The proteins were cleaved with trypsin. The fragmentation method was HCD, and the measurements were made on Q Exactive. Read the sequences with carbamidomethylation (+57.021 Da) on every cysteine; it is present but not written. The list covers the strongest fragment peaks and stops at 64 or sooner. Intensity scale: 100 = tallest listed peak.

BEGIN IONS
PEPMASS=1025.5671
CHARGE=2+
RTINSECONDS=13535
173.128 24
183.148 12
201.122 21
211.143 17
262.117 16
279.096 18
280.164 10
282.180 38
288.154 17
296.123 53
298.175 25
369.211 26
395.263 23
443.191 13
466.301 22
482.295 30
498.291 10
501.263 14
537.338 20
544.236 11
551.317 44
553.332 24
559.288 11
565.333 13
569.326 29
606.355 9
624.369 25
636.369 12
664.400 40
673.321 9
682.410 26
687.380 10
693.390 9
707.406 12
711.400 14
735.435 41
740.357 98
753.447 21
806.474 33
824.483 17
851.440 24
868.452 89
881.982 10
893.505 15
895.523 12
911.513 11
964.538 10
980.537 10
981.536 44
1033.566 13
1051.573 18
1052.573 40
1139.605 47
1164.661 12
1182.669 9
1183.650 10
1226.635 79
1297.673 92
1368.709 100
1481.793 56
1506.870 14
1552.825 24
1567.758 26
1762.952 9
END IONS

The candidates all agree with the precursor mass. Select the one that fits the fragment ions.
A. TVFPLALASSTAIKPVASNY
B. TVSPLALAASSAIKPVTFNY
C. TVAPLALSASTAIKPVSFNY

B

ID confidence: secure
Marked peaks:
a2: 173.13
internal PL-CO: 183.15
b2: 201.12
internal PL: 211.14
internal FN: 262.12
y2-NH3: 279.10
internal SPL-H2O: 280.16
internal PLA: 282.18
b3: 288.15
y2: 296.12
internal SPL: 298.18
internal SPLA: 369.21
internal PLAL: 395.26
y3: 443.19
internal PLALA: 466.30
b5: 498.29
internal PLALAA: 537.34
y4: 544.24
b6-H2O: 551.32
internal PVTFN: 559.29
b6: 569.33
b7-H2O: 664.40
b7: 682.41
b8-H2O: 735.44
y6: 740.36
b8: 753.45
b9-H2O: 806.47
b9: 824.48
y7: 868.45
y17²⁺: 881.98
b10-H2O: 893.51
b10: 911.51
b11-H2O: 980.54
y8: 981.54
b12-H2O: 1051.57
y9: 1052.57
y10: 1139.61
b13-H2O: 1164.66
b13: 1182.67
y11: 1226.64
y12: 1297.67
y13: 1368.71
y14: 1481.79
b16: 1506.87
y15: 1552.83
y17: 1762.95